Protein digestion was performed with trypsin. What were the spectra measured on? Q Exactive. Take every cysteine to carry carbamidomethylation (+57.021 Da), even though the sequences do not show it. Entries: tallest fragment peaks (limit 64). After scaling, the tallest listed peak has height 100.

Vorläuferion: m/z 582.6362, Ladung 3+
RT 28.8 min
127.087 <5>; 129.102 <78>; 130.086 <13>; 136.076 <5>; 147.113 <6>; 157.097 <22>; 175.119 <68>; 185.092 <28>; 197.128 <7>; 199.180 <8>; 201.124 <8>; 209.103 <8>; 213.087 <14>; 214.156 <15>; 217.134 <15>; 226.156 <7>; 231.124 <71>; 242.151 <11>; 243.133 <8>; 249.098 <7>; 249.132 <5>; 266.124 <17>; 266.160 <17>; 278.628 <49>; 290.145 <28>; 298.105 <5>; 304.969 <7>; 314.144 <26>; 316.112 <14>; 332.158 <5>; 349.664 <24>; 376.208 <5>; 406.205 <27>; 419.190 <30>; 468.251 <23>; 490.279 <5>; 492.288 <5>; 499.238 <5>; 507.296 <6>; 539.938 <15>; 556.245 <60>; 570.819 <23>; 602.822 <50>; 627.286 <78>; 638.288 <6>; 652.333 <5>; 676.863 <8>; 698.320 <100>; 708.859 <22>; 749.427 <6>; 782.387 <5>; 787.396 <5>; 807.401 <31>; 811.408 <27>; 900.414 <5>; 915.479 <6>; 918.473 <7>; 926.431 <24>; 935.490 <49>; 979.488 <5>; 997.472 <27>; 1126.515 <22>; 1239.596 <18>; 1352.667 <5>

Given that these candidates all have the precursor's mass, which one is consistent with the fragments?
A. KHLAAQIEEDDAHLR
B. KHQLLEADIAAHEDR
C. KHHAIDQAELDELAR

B - KHQLLEADIAAHEDR. The counts of b and y ions that match are 2 for A, 22 for B and 2 for C.

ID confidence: almost certain, 99%
Fragment annotation: 175.119 (y1) | 290.145 (y2) | 419.190 (y3) | 556.245 (y4) | 278.628 (y4 2+) | 627.286 (y5) | 314.144 (y5 2+) | 698.320 (y6) | 349.664 (y6 2+) | 811.408 (y7) | 406.205 (y7 2+) | 926.431 (y8) | 997.472 (y9) | 499.238 (y9 2+) | 1126.515 (y10) | 1239.596 (y11) | 1352.667 (y12) | 539.938 (y14 3+) | 266.160 (b2) | 507.296 (b4) | 749.427 (b6) | 935.490 (b8) | 468.251 (b8 2+) | 249.132 (b2-NH3) | 376.208 (b3-H2O) | 490.279 (b4-NH3) | 918.473 (b8-NH3) | 209.103 (int AH) | 214.156 (int QL-CO) | 242.151 (int QL) | 243.133 (int LE) | 266.124 (int HQ) | 298.105 (int EAD-H2O) | 316.112 (int EAD)